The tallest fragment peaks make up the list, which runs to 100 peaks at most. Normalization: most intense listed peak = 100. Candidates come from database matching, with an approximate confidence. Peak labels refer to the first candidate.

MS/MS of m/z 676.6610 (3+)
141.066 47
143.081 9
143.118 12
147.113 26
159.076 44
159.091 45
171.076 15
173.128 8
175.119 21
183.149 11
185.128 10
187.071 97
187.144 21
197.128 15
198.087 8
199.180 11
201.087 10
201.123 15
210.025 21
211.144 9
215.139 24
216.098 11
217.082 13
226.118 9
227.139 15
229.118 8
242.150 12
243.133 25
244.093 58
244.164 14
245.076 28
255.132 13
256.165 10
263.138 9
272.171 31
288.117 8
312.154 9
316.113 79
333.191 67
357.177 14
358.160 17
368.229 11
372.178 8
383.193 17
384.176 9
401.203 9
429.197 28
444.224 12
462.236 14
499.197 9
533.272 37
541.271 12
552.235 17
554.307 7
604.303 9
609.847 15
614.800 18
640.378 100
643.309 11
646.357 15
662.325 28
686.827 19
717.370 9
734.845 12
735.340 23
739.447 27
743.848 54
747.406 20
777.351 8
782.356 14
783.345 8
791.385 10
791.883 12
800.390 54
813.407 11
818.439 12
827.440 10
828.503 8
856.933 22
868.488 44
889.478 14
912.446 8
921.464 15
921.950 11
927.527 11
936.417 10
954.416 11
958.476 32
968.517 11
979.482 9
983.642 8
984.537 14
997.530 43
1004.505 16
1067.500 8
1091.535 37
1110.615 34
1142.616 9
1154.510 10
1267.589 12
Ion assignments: 147.113 [y1], 333.191 [y2], 462.236 [y3], 533.272 [y4], 646.357 [y5], 747.406 [y6], 818.439 [y7], 889.478 [y8], 1004.505 [y9], 1091.535 [y10], 614.800 [y11++], 643.309 [y12++], 686.827 [y13++], 743.848 [y14++], 856.933 [y16++], 187.071 [b2], 316.113 [b3], 429.197 [b4], 444.224 [y3-H2O], 734.845 [y14-H2O++], 735.340 [y14-NH3++], 791.385 [y15-H2O++], 791.883 [y15-NH3++], 912.446 [y17-H2O++], 783.345 [b8-NH3], 159.076 [a2], 288.117 [a3], 401.203 [a4], 143.081 [int AA], 185.128 [int IA], 187.144 [int TI-CO], 197.128 [int TI-H2O], 201.087 [int AE], 215.139 [int TI], 217.082 [int DE-CO], 243.133 [int EL], 245.076 [int DE], 358.160 [int DEL], 159.091 [imm. W]
Leading candidate: ADELINSGHSDAATIAEWK
Estimated confidence: almost certain
Molecular formula: C87H134N24O32 | Precursor mass error: +0.8 ppm | Matched intensity: 47% | Cleavages seen: 17 of 18 | Species: Homo sapiens

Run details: Sample source (organism): Homo sapiens. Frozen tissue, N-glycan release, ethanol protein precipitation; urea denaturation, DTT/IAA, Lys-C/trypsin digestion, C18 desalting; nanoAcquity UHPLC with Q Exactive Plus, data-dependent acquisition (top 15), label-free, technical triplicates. Experimental condition: material: lung tissue; clinical group: adjacent non-malignant lung tissue; method: nanoLC-MS/MS, Q Exactive Plus, data-dependent, label-free. The fragments were produced by HCD.